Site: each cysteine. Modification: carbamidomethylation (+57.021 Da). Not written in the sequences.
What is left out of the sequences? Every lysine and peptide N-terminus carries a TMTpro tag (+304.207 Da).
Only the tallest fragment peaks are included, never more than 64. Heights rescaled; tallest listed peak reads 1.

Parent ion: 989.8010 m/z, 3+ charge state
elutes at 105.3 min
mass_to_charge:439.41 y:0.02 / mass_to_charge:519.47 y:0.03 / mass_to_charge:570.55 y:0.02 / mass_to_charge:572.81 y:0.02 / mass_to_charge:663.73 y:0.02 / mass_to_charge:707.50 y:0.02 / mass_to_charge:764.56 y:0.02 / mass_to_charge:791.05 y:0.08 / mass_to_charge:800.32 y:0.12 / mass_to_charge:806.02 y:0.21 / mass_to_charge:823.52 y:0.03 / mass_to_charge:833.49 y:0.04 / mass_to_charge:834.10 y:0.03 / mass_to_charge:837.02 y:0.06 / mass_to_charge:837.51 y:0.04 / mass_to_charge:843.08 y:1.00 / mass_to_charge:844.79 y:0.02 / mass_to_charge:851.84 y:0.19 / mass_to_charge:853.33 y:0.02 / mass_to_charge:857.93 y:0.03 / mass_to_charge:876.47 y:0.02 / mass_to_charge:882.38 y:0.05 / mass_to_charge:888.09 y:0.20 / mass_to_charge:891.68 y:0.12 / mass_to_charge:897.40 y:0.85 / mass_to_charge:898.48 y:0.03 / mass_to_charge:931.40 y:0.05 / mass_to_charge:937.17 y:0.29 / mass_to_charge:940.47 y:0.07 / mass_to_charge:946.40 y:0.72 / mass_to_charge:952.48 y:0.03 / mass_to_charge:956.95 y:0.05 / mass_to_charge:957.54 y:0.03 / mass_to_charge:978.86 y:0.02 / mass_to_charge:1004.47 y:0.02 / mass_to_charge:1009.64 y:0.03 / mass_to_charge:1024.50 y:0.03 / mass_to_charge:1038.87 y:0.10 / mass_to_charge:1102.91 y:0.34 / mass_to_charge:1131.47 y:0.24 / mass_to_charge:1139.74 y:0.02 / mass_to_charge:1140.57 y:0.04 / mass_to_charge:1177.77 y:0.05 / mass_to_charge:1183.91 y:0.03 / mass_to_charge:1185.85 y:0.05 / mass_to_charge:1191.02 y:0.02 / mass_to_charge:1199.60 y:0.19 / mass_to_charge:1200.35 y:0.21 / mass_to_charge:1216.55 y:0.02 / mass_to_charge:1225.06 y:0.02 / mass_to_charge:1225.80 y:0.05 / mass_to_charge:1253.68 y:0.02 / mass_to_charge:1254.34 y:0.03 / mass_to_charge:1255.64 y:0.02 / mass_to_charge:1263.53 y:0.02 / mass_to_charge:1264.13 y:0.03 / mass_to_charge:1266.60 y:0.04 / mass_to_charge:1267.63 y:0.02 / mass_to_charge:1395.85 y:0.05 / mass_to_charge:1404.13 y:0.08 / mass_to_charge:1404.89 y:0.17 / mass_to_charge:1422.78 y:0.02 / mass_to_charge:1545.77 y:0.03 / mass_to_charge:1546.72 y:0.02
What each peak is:
1266.60,y10
1422.78,y11
857.93,y13(2+)
1225.06,y19(2+)
519.47,b2
823.52,b5
1009.64,b6
1140.57,b7
1253.68,b8
1545.77,b10
851.84,b11(2+)
956.95,b13(2+)
1038.87,b14(2+)
1102.91,b15(2+)
1131.47,b16(2+)
1199.60,b17(2+)
800.32,b17(3+)
1263.53,b18(2+)
897.40,b19(3+)
946.40,b20(3+)
843.08,b18(3+) or b11-NH3(2+)
1267.63,y10 M+1
1546.72,b10 M+1
Possible peptides:
1. VDSGCWMLYERPNYQGHQYFL | very strong
Modified residues: only the fixed ones | Molecular formula: C129[13C]7H192N32[15N]2O37S2 | Matched intensity: 63% | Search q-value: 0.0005 | Measured neutral mass: 2966.381 Da

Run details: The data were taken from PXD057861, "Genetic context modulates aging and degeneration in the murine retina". The sample was prepared from Mus musculus. The peptides come from proteins digested with trypsin. Fragment spectra were generated by CID and measured on Orbitrap Eclipse. Fragments were measured at unit resolution, so match them within 0.5 m/z.